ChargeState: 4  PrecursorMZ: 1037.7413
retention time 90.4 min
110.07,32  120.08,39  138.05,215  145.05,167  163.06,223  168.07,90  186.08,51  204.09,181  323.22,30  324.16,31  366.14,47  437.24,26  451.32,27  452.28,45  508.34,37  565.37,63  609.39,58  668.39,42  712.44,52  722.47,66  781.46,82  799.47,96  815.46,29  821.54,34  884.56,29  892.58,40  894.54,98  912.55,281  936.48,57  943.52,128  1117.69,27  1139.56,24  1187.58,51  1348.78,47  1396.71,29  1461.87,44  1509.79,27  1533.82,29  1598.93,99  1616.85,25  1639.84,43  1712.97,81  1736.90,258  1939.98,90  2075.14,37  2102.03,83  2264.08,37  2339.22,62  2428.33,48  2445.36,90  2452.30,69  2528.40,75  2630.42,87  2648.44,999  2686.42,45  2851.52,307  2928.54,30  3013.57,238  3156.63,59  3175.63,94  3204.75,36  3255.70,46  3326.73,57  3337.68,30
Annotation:
- 110.07: Imm-H
- 120.08: Imm-F
- 138.05: HexNAc fragment
- 168.07: HexNAc-2H2O
- 186.08: HexNAc-H2O
- 204.09: HexNAc
- 324.16: int(PPE)
- 366.14: HexHexNAc
- 437.24: int(LPPE)
- 452.28: b1
- 565.37: b2
- 712.44: b3
- 781.46: b4-H2O
- 799.47: b4
- 884.56: a5
- 894.54: b5-H2O
- 912.55: b5
- 1348.78: b9
- 1461.87: b10
- 1533.82: y13
- 1598.93: b11
- 1712.97: b12
- 2445.36: Y0
- 2648.44: Y1
- 2851.52: Y2
- 3013.57: Y3
- 3175.63: Y4
- 3337.68: Y5
Leading candidate: [TMTpro]-FIFSLPPEIIHNPN[Glycan:HexNAc2Hex8]FTVR
Confidence: 0.90
Elemental formula: C175[13C]7H284N28[15N]2O78 | Precursor mass error: +0.2 ppm | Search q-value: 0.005 | Source protein: Cadherin 11 (Cdh11, F1MAH6) | Residues: 527-544 | Residues the ladder does not order: P6-I9, P13-R18

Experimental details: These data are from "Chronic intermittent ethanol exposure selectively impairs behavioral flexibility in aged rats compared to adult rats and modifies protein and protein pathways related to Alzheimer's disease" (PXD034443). The sample under study is from Rattus norvegicus. Sample details: material: hippocampus; time: young adult (8 weeks old at start); tmt mix: ethanol gavage and water gavage rats; fraction: 18. Proteins were cut into peptides with trypsin. The instrument was Q Exactive HF.